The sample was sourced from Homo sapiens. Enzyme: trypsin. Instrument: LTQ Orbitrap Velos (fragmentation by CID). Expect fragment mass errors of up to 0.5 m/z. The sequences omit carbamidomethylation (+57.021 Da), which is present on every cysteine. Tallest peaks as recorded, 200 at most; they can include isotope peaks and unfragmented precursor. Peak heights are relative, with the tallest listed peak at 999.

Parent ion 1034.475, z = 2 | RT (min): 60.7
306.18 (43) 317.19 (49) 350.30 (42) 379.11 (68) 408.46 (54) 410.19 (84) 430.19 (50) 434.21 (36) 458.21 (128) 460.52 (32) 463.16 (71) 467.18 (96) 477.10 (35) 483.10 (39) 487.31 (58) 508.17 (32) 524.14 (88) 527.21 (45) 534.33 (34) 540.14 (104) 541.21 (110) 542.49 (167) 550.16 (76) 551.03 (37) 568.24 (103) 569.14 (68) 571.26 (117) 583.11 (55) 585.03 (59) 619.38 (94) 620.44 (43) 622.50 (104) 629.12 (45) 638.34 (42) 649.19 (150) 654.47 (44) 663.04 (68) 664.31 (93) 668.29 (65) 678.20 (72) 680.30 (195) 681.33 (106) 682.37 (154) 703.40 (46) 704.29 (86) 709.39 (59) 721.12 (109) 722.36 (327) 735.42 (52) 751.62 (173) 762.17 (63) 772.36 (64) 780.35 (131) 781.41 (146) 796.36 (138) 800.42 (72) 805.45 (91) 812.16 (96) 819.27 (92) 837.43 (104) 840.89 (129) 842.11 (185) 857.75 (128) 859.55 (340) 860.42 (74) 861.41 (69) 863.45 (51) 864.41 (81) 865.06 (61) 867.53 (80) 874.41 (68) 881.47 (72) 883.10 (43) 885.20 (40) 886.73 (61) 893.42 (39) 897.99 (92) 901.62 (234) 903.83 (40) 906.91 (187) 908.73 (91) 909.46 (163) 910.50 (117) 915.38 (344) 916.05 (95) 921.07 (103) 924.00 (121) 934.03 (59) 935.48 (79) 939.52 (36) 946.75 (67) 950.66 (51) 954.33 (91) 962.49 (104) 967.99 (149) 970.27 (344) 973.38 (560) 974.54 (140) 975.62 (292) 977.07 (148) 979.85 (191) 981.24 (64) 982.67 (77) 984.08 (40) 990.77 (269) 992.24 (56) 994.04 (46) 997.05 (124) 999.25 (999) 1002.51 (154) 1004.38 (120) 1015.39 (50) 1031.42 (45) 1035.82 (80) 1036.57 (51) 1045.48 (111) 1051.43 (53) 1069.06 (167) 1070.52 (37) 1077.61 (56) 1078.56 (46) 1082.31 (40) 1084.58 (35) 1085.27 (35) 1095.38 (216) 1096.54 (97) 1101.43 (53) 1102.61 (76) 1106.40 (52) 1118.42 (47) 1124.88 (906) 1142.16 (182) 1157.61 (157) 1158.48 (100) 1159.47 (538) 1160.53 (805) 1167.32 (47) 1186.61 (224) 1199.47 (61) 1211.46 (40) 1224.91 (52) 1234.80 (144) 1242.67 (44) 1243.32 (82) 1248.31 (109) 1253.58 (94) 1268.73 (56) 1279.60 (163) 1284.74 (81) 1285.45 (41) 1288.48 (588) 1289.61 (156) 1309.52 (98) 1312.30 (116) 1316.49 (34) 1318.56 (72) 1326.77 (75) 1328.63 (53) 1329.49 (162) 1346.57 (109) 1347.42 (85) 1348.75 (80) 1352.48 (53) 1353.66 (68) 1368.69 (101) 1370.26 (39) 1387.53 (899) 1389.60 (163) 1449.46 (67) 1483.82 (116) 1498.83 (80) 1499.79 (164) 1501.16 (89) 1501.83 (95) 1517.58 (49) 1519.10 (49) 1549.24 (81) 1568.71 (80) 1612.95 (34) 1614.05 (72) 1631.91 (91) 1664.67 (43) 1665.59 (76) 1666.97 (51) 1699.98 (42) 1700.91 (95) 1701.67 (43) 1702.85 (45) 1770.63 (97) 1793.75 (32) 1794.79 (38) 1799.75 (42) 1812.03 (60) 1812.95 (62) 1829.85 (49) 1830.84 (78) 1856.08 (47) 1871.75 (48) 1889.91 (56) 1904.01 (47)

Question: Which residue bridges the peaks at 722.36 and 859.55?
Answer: Gap 137.19: histidine (H), residue mass 137.06.

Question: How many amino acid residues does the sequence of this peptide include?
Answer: Length: 17 residues.

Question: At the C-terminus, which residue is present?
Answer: Residue: arginine (R).

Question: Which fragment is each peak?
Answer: 458.21 (y3 +CIR[+10.0083]), 722.36 (y5 +TY), 859.55 (y6 +H), 973.38 (y7 +N), 1159.47 (y9 +GE), 1288.48 (y10 +E), 1387.53 (y11 +V), 1829.85 (y15), 915.38 (y15++), 568.24 (b5), 780.35 (b7 +IV), 909.46 (b8 +E), 1095.38 (b10 +GE), 1346.57 (b12 +NH), 1770.63 (b15 +TYC), 704.29 (y5-H2O), 550.16 (b5-H2O), 1329.49 (b12-NH3), 540.14 (a5), 1318.56 (a12), 551.03 (b5-H2O M+1), 860.42 (y6 M+1), 910.50 (b8 M+1), 974.54 (y7 M+1), 1096.54 (b10 M+1), 1289.61 (y10 M+1), 1347.42 (b12 M+1)

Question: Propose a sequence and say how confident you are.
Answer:
1. THEAEIVEGENHTYCIR[+10.0083] (almost certain, 99%)

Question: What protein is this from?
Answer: Filamin-A (FLNA, P21333), residues 2185 to 2201.

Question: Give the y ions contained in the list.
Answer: y3, y5, y6, y7, y9, y10, y11 and y15.